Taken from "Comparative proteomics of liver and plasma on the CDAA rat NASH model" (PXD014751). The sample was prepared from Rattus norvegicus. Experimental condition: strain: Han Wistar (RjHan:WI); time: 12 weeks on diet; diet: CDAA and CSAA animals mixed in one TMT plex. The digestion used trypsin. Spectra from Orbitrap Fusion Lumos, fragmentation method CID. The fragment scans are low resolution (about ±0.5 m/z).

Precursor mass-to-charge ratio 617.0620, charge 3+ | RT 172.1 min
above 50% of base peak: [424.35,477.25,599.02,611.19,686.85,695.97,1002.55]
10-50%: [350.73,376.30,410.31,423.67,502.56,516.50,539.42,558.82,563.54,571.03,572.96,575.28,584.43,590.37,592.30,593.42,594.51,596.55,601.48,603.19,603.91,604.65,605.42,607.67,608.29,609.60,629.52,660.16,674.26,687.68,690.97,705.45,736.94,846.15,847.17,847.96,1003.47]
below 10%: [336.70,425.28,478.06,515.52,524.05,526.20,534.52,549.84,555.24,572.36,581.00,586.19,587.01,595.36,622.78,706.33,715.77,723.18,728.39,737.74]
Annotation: 350.73 -> b2 2+ | 376.30 -> y1 | 424.35 -> b3 2+ | 477.25 -> y2 | 478.06 -> y2 isotope | 516.50 -> b5 2+ | 572.96 -> b6 2+ | 575.28 -> y8 2+ or y3-NH3 | 592.30 -> y3 | 593.42 -> y3 isotope | 611.19 -> precursor-H2O 3+ | 629.52 -> b7 2+ | 686.85 -> b8 2+ | 705.45 -> y4 | 706.33 -> y4 isotope | 1002.55 -> y7 | 1003.47 -> y7 isotope
Possible sequences: {"(tmt)-K(tmt)LFPSLLDTK(tmt)": 0.99}
Modifications: a TMT 6/10/11-plex tag on the N-terminus, a TMT 6/10/11-plex tag on K1 and a TMT 6/10/11-plex tag on K10
Chemical formula: C79[13C]12H152N15[15N]3O21
Theoretical neutral mass: 1848.1693 Da
Precursor error: -2.8 ppm
Backbone bonds with an ion: 7 of 9
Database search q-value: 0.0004
Precursor neutral mass: 1848.164 Da
Order taken from the database: K1-L2, P4-S5